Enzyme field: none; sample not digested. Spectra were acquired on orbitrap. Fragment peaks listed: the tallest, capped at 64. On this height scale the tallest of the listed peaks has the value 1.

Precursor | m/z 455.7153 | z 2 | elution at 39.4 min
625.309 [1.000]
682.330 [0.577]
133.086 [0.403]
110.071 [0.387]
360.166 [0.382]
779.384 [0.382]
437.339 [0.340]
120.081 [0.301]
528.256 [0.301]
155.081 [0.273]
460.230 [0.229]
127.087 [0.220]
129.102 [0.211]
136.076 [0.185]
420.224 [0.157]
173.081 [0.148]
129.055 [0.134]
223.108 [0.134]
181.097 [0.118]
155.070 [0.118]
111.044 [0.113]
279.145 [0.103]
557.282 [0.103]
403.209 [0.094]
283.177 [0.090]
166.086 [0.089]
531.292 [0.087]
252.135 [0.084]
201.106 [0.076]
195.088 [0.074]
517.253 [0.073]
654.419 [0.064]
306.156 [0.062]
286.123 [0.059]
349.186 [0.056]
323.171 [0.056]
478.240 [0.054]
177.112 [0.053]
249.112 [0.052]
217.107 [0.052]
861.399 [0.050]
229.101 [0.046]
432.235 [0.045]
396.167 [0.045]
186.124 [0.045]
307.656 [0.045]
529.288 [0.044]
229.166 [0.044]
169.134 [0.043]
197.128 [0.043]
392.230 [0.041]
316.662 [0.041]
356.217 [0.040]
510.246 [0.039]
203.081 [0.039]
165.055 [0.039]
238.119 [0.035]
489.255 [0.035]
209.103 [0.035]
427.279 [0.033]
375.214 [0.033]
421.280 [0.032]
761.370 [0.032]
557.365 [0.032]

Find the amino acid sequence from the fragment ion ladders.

Precursor neutral mass is 909.416 Da (m/z 455.7153, charge state 2+).

With water plus a proton (19.018) as the starting point, the y ladder from the C-terminus reads:
y1 166.086: +147.068 = F
y2 223.108: +57.022 = G
y3 360.166: +137.058 = H
y5 528.256: +168.090 = possibly A + P (order not shown)
y6 625.309: +97.053 = P
y7 682.330: +57.021 = G
y8 779.384: +97.054 = P
From: last y ion; to: whole peptide (MH+); difference: 131.04 = M

b series | from N-terminus | start H+ (1.007):
b2 229.101: +228.094 = possibly D + L/I, or E + V, or M + P, or N + N (order not shown)
b3 286.123: +57.022 = G

Putting the steps together: MPGP<gap 168.090>HGF. This is not a full sequence.

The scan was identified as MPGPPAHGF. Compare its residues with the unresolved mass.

168.090: PA, 168.090 by calculation
Its calculated mass is 909.417 Da, and the precursor gives 909.416.

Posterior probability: 0.99
Peaks accounted for: 110.07 is imm. H, 120.08 is imm. F, 127.09 is internal PG-CO, 155.08 is internal PG, 166.09 is y(1), 195.09 is internal HG, 201.11 is a(2), 209.10 is internal AH, 223.11 is y(2), 229.10 is b(2), 252.14 is internal PGP, 286.12 is b(3), 306.16 is internal PAH, 323.17 is internal GPPA, 349.19 is internal PGPP, 360.17 is y(3), 403.21 is internal PPAH, 420.22 is internal PGPPA, 460.23 is internal PPAHG, 528.26 is y(5), 557.28 is internal PGPPAH, 625.31 is y(6), 682.33 is y(7), 779.38 is y(8)